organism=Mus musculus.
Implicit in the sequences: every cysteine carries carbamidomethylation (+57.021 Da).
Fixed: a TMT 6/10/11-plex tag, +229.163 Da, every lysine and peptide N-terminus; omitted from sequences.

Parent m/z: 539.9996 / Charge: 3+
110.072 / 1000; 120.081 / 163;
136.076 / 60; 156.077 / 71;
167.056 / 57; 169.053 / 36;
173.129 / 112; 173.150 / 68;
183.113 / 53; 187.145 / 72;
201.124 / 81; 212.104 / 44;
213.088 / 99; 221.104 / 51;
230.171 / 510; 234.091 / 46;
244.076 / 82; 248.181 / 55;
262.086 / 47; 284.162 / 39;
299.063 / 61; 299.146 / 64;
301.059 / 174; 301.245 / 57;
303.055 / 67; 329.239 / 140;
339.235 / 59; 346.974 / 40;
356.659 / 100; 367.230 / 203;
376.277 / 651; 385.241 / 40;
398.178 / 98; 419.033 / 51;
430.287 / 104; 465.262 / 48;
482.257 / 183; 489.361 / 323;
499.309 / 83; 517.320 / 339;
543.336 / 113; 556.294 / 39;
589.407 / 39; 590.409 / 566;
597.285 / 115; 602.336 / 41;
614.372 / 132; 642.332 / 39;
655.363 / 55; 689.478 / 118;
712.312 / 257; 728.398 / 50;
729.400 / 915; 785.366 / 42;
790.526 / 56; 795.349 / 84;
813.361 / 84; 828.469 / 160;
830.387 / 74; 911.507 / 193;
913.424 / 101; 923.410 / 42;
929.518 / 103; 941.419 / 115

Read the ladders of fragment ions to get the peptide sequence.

The 3+ precursor ion, m/z 539.9996, has neutral mass 1616.977 Da.

y series, C-terminal residue first, counted from water plus a proton (19.018):
y1 376.277: +357.259 = K(+229.16)
y2 489.361: +113.084 = L/I
y3 590.409: +101.048 = T
y4 689.478: +99.069 = V
y5 790.526: +101.048 = T
Between the last y ion and the whole peptide (MH+): 827.46 = an unread stretch

In the b series, reading runs from the N-terminus and begins at a proton (1.007):
b1 329.239: +328.232 = V with the terminal +229.16
b2 430.287: +101.048 = T
b3 517.320: +87.033 = S
b4 614.372: +97.052 = P
b5 729.400: +115.028 = a gap consistent with D
b6 828.469: +99.069 = V
b7 929.518: +101.049 = T

Result: VTSP(115.028 Da)VTVTLK, incomplete where a mass is shown. Each L may be isoleucine.

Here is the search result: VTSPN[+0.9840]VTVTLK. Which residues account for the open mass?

N[+0.9840] accounts for the 115.028 gap (calc. 115.027).
Total: 1616.975 Da calculated, 1616.977 Da from the precursor.

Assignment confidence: very strong
Annotated peaks:
* 376.277 = y1
* 489.361 = y2
* 590.409 = y3
* 689.478 = y4
* 790.526 = y5
* 329.239 = b1
* 430.287 = b2
* 517.320 = b3
* 614.372 = b4
* 729.400 = b5
* 828.469 = b6
* 929.518 = b7
* 499.309 = b3-H2O
* 911.507 = b7-H2O
* 301.245 = a1
* 173.129 = int. VT-CO
* 183.113 = int. VT-H2O
* 201.124 = int. VT
* 213.088 = int. PN[+0.9840]
* 230.171 = tag ion